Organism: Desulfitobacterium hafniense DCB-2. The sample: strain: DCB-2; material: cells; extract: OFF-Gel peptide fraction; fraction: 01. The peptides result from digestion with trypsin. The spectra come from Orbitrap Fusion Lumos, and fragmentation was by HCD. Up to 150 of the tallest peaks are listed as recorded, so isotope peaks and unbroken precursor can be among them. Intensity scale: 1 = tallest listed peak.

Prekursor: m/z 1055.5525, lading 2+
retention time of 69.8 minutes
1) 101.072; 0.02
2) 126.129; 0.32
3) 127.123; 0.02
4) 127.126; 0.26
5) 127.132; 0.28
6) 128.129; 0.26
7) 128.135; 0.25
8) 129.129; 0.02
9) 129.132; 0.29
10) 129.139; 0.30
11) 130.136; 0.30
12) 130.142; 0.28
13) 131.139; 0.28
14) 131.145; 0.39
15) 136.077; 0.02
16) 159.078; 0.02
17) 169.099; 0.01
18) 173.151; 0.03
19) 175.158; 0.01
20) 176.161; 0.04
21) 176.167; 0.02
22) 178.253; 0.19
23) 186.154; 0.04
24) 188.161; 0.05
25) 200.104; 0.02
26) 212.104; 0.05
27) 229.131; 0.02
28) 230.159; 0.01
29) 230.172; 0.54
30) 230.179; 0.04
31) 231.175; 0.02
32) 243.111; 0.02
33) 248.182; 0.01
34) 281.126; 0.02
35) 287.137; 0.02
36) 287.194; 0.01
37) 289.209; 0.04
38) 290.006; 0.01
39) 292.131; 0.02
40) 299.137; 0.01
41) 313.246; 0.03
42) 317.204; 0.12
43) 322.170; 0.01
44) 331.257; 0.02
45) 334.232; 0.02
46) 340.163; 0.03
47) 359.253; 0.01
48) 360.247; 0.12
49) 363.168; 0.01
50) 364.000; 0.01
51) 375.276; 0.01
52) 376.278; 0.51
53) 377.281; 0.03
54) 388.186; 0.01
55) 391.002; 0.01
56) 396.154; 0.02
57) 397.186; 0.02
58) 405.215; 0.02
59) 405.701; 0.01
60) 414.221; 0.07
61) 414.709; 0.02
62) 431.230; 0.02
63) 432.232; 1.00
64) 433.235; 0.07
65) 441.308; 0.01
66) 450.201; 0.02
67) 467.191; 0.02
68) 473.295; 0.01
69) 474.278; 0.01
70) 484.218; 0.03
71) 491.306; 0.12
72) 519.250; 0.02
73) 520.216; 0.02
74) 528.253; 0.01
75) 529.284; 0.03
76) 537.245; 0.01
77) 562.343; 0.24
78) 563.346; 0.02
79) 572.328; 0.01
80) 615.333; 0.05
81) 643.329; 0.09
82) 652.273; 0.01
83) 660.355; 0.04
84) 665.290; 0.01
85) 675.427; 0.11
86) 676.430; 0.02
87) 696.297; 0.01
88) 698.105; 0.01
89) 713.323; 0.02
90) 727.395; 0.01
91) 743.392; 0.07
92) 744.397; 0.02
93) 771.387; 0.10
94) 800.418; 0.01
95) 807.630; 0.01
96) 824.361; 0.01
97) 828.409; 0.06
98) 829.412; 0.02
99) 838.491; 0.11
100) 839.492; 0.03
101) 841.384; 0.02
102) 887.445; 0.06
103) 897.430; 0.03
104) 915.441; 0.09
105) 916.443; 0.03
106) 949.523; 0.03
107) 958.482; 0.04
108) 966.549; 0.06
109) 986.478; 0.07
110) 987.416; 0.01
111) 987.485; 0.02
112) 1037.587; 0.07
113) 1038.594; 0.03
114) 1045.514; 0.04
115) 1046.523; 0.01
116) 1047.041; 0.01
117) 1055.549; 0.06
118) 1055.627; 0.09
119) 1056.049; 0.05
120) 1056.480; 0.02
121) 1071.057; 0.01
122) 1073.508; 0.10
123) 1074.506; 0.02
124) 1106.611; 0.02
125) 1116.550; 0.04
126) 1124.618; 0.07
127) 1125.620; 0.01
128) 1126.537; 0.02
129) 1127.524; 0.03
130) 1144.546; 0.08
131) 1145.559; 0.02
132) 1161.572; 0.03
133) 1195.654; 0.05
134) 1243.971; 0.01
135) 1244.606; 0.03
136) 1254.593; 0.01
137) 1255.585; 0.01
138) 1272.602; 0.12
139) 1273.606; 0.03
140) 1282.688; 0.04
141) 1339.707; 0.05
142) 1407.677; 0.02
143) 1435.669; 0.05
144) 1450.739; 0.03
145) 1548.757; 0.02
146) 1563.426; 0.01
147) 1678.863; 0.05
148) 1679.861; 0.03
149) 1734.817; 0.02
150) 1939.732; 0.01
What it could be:
1. (tmt)-SDPNQGSASAQYIADK(tmt) (very strong)
Precursor mass error: +7.6 ppm; Cleavages seen: 15 of 15; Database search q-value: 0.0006; Peptide ends: one end was not made by the enzyme
Marked peaks: {"376.278": "y1", "491.306": "y2", "562.343": "y3", "675.427": "y4", "838.491": "y5", "966.549": "y6", "1037.587": "y7", "1124.618": "y8", "1195.654": "y9", "1282.688": "y10", "1339.707": "y11", "1678.863": "y14", "317.204": "b1", "432.232": "b2", "529.284": "b3", "643.329": "b4", "771.387": "b5", "828.409": "b6", "915.441": "b7", "986.478": "b8", "1073.508": "b9", "1144.546": "b10", "1272.602": "b11", "1435.669": "b12", "1548.757": "b13", "1734.817": "b15", "359.253": "y1-NH3", "473.295": "y2-H2O", "474.278": "y2-NH3", "949.523": "y6-NH3", "1106.611": "y8-H2O", "1450.739": "y12-NH3", "414.221": "b2-H2O", "897.430": "b7-H2O", "1126.537": "b10-H2O", "1127.524": "b10-NH3", "1254.593": "b11-H2O", "1255.585": "b11-NH3", "289.209": "a1", "615.333": "a4", "743.392": "a5", "800.418": "a6", "887.445": "a7", "958.482": "a8", "1045.514": "a9", "1116.550": "a10", "1244.606": "a11", "1407.677": "a12", "1047.041": "parent-NH3(2+)", "1055.549": "parent(2+)", "159.078": "int(SA)", "200.104": "int(AQ)", "212.104": "int(PN)", "243.111": "int(NQ)", "287.137": "int(SAQ)", "292.131": "int(QY)", "340.163": "int(PNQ)", "363.168": "int(AQY)", "397.186": "int(PNQG)", "405.215": "int(QYI)", "450.201": "int(SAQY)", "484.218": "int(PNQGS)", "101.072": "Imm-Q", "136.077": "Imm-Y", "230.172": "intact tag", "126.129": "tag reporter", "127.123": "tag reporter", "127.126": "tag reporter", "127.132": "tag reporter", "128.129": "tag reporter", "128.135": "tag reporter", "129.129": "tag reporter", "129.132": "tag reporter", "129.139": "tag reporter", "130.136": "tag reporter", "130.142": "tag reporter", "131.139": "tag reporter", "131.145": "tag reporter", "231.175": "intact tag iso1", "377.281": "y1 iso1", "433.235": "b2 iso1", "563.346": "y3 iso1", "676.430": "y4 iso1", "744.397": "a5 iso1", "829.412": "b6 iso1", "839.492": "y5 iso1", "916.443": "b7 iso1", "987.485": "b8 iso1", "1038.594": "y7 iso1", "1046.523": "a9 iso1", "1056.049": "parent(2+) iso1", "1074.506": "b9 iso1", "1125.620": "y8 iso1", "1145.559": "b10 iso1", "1273.606": "b11 iso1", "1679.861": "y14 iso1"}